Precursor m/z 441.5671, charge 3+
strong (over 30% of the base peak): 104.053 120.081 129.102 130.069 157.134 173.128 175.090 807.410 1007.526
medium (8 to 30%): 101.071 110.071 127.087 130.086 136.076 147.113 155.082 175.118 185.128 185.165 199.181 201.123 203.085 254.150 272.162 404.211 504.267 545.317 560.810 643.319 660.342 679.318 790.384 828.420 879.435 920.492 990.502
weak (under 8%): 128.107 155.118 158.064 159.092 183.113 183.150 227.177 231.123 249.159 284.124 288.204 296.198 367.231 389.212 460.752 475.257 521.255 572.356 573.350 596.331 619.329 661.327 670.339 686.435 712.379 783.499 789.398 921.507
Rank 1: MALSIFDRNQK
Match confidence: confident
Elemental formula: C57H95N17O17S; Monoisotopic mass: 1321.6813 Da; Precursor mass error: -1.3 ppm; Explained intensity: 75%; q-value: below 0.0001; Protein: lysoplasmalogenase (DPMN_094570, A0A9D4R226); Taxon: Dreissena polymorpha
Peak identities: 101.07 -> imm(Q), 104.05 -> imm(M), 120.08 -> imm(F), 129.10 -> y1-H2O, 130.09 -> y1-NH3, 147.11 -> y1, 157.13 -> internal AL-CO, 173.13 -> internal LS-CO, 175.09 -> a2, 183.11 -> internal LS-H2O, 185.13 -> internal AL, 201.12 -> internal LS, 203.09 -> b2, 254.15 -> internal ALS-H2O, 272.16 -> internal ALS, 389.21 -> y3, 404.21 -> y6^2+, 460.75 -> y7^2+, 504.27 -> y8^2+, 545.32 -> y4, 560.81 -> y9^2+, 596.33 -> y10^2+, 643.32 -> y5-NH3, 660.34 -> y5, 789.40 -> y6-H2O, 790.38 -> y6-NH3, 807.41 -> y6, 920.49 -> y7, 990.50 -> y8-NH3, 1007.53 -> y8

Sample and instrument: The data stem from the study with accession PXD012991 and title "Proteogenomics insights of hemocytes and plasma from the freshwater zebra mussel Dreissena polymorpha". The sample comes from Dreissena polymorpha. Digestion protease: trypsin. Instrument = Q Exactive.